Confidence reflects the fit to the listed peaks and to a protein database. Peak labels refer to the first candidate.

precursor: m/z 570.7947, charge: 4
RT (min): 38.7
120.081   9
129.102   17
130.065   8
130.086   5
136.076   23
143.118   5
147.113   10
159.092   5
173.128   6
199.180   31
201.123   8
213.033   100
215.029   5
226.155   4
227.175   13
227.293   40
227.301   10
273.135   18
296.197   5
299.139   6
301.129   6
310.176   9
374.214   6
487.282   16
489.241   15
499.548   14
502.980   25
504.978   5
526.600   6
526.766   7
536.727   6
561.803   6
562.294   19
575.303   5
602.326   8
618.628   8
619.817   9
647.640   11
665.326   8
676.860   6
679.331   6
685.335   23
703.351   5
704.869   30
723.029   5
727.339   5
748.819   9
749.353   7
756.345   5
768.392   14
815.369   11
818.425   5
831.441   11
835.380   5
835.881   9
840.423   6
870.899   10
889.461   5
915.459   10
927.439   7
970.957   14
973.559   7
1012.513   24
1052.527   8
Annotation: 374.214 is y3; 489.241 is y4; 602.326 is y5; 756.345 is y13^2; 835.380 is y15^2; 870.899 is y16^2; 927.439 is y17^2; 618.628 is y17^3; 970.957 is y18^2; 647.640 is y18^3; 685.335 is y19^3; 723.029 is y20^3; 227.175 is b2; 536.727 is y10-NH3^2; 199.180 is a2; 835.881 is y15^2 13C
Suggested sequence: ILISLATGHREEGGEN(deam)LDQAR [probable]
Modified residues: deamidation on N16 | Theoretical neutral mass: 2279.1506 Da | Backbone bonds with an ion: 10 of 20 | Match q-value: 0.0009 | Protein match: Annexin A6 (ANXA6, P08133) | Location: 500-520 | Neutral mass: 2279.150 Da

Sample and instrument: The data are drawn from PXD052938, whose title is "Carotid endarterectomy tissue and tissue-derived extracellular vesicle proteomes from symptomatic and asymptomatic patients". The sample under study is from Homo sapiens. Proteolysis was carried out with trypsin. Mass spectrometer Orbitrap Exploris 480, fragmentation HCD.